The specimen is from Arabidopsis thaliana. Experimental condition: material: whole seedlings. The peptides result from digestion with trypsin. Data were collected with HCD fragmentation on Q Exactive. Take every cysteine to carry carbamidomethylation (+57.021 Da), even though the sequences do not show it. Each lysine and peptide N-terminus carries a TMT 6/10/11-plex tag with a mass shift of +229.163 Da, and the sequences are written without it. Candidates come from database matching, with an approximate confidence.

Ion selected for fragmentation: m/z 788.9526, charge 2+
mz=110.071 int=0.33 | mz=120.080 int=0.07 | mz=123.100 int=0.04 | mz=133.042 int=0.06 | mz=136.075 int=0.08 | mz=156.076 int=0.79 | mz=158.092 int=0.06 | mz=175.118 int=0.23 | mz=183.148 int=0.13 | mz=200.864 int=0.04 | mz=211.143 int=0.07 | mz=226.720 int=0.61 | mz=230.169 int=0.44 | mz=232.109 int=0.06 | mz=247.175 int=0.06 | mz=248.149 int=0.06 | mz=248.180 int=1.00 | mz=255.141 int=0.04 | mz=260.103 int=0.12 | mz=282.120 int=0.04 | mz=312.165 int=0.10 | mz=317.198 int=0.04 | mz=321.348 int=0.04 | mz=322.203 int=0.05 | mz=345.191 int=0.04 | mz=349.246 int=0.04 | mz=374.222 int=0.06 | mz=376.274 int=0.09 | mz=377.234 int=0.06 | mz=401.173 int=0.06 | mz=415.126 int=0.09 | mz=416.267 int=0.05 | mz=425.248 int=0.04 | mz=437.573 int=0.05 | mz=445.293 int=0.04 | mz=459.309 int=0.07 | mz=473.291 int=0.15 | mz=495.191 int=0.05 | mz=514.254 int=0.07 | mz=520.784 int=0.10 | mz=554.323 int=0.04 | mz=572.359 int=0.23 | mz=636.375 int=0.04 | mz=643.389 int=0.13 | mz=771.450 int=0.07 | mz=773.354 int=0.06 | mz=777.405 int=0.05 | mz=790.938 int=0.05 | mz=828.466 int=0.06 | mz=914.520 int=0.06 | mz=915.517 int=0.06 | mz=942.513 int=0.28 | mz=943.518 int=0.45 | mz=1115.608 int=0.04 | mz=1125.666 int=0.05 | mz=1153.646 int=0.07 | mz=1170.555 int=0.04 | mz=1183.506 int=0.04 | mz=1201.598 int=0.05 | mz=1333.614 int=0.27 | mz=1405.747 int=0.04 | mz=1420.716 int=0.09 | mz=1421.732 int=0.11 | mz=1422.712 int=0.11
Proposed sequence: GSVVAQGNPILGVH - 99%
PTMs: only the fixed ones | Formula: C67[13C]4H118N19[15N]O20 | Neutral mass: 1575.891 Da | Residues the ladder does not order: G1-S2, P9-I10
Marked peaks: 110.071 imm(H) | 156.076 y_1 | 230.169 whole tag | 255.141 y_2 | 312.165 y_3 | 374.222 b_2 | 425.248 y_4 | 445.293 a_3 | 473.291 b_3 | 572.359 b_4 | 643.389 b_5 | 771.450 b_6 | 828.466 b_7 | 914.520 a_8 | 915.517 a_8 M+1 | 942.513 b_8